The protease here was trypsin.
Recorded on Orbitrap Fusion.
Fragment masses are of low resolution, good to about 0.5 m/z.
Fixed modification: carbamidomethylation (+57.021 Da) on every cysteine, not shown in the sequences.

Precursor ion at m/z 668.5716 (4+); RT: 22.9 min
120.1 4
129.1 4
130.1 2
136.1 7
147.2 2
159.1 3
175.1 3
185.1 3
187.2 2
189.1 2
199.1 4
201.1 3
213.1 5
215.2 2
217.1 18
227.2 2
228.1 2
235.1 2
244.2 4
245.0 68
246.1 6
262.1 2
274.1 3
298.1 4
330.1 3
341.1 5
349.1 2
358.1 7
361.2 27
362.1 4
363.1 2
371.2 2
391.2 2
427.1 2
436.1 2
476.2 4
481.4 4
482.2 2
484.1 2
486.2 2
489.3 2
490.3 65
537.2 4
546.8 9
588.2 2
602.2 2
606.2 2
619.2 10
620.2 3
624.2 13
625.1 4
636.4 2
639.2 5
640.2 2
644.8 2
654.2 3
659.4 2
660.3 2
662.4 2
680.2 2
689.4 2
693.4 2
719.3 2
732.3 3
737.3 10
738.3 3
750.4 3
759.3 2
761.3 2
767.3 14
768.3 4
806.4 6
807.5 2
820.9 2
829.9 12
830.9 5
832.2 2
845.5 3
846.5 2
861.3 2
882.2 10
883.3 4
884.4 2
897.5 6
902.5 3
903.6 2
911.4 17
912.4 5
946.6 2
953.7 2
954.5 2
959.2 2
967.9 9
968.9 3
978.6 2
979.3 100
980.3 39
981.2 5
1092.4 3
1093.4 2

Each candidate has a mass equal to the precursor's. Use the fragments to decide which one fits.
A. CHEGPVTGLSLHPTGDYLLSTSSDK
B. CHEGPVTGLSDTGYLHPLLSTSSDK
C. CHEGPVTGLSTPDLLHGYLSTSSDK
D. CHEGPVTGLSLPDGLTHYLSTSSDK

A, i.e. CHEGPVTGLSLHPTGDYLLSTSSDK. For the b and y ions, the match counts are 22 for A, 20 for B, 19 for C and 20 for D.

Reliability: 99%
What each peak is: {"y1-H2O": 129.1, "imm. Y": 136.1, "y2-NH3": 245.0, "y2": 262.1, "b2": 298.1, "y3": 349.1, "b3": 427.1, "y4": 436.1, "b4": 484.1, "y5": 537.2, "y6": 624.2, "y6 M+1": 625.1, "b6": 680.2, "b13++": 693.4, "y7-H2O": 719.3, "y7": 737.3, "y7 M+1": 738.3, "b16++": 829.9, "b17++": 911.4, "b18++": 967.9}